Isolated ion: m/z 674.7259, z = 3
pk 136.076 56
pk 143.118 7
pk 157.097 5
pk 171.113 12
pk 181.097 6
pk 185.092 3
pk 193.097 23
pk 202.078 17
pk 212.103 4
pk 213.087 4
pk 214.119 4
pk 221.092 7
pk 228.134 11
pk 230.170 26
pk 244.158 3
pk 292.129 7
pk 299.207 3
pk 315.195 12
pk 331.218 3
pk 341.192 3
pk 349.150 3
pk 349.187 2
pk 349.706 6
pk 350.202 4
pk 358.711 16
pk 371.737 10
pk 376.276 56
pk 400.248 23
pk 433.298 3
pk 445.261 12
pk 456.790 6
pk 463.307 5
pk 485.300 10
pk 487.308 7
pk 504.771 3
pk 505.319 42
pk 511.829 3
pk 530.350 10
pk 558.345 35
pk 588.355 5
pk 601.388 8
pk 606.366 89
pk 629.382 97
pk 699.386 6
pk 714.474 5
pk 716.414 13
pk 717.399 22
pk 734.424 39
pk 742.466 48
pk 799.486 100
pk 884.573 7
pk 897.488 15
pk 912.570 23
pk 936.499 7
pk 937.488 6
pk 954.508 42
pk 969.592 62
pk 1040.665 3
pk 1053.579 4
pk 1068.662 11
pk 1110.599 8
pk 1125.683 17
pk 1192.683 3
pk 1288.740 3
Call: (tmt)-TNLAIGLGVGYQTEK(tmt) (confidence 99%)
Mods: a TMT 6/10/11-plex tag on the N-terminus and a TMT 6/10/11-plex tag on K15 | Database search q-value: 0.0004 | Protein: Porin family protein (EU348_02495, A0A411DI92) | Protein positions: 60-74 | Specificity: one end was not made by the enzyme
Ion assignments:
376.276 → y1
505.319 → y2
606.366 → y3
734.424 → y4
897.488 → y5
954.508 → y6
1053.579 → y7
1110.599 → y8
331.218 → b1
445.261 → b2
558.345 → b3
629.382 → b4
742.466 → b5
799.486 → b6
912.570 → b7
969.592 → b8
1068.662 → b9
1125.683 → b10
1288.740 → b11
487.308 → y2-H2O
244.158 → y2-H2O++
588.355 → y3-H2O
716.414 → y4-H2O
717.399 → y4-NH3
358.711 → y4-H2O++
936.499 → y6-H2O
937.488 → y6-NH3
530.350 → a3
601.388 → a4
714.474 → a5
884.573 → a7
1040.665 → a9
143.118 → internal IG-CO
157.097 → internal GV
171.113 → internal IG
193.097 → internal GY-CO
214.119 → internal GVG
221.092 → internal GY
228.134 → internal NL
292.129 → internal YQ
349.150 → internal GYQ
136.076 → immonium Y
230.170 → intact tag

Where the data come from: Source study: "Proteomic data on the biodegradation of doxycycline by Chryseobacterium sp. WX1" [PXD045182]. The sample was prepared from Chryseobacterium sp. P567. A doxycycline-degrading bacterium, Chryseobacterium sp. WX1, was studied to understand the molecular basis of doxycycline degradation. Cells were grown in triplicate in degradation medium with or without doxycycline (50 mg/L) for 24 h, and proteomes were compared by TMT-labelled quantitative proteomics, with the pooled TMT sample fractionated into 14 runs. Experimental condition: strain: WX1; material: cells; time: 24 h; medium: doxycycline degradation medium. Digestion of the proteins employed trypsin. Instrument: Orbitrap Exploris 480; fragmentation: HCD.